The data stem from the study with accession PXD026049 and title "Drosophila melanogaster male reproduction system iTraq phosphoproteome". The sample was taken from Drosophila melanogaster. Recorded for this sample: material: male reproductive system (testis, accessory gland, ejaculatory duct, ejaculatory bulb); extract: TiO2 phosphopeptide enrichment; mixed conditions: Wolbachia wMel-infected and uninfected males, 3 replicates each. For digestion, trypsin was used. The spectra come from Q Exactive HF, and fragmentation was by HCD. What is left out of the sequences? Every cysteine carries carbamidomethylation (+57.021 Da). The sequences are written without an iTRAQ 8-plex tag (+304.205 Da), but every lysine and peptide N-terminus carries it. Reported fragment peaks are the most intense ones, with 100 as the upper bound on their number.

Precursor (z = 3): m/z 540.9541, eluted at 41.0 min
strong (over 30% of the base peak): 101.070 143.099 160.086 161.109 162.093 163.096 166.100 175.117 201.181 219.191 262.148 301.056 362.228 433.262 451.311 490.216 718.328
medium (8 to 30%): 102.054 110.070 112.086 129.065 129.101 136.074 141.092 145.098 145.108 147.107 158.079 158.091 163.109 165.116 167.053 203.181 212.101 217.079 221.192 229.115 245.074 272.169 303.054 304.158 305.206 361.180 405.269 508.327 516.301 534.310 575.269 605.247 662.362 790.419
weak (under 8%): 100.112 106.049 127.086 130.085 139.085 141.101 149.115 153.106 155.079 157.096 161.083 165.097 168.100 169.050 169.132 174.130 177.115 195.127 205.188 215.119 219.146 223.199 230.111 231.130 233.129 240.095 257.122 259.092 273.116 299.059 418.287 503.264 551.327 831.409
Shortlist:
1. GATQQILDEADR [firm, 99%]
Modifications: only the fixed ones
Molecular formula: C60[13C]7H113N20[15N]O25
Theoretical neutral mass: 1619.8422 Da
Intensity explained: 32%
From protein: T-complex protein 1 subunit beta (CCT2, Q9W392)
Position in protein: 377-388
Protein's organism: Drosophila melanogaster
Measured neutral mass: 1619.840 Da
Interpreted peaks:
175.12: y1
361.18: y3
490.22: y4
605.25: y5
718.33: y6
831.41: y7
362.23: b1
433.26: b2
534.31: b3
662.36: b4
790.42: b5
158.09: y1-17
273.12: y2-17
516.30: b3-18
405.27: a2
101.07: imm. Q
102.05: imm. E
112.09: imm. R-17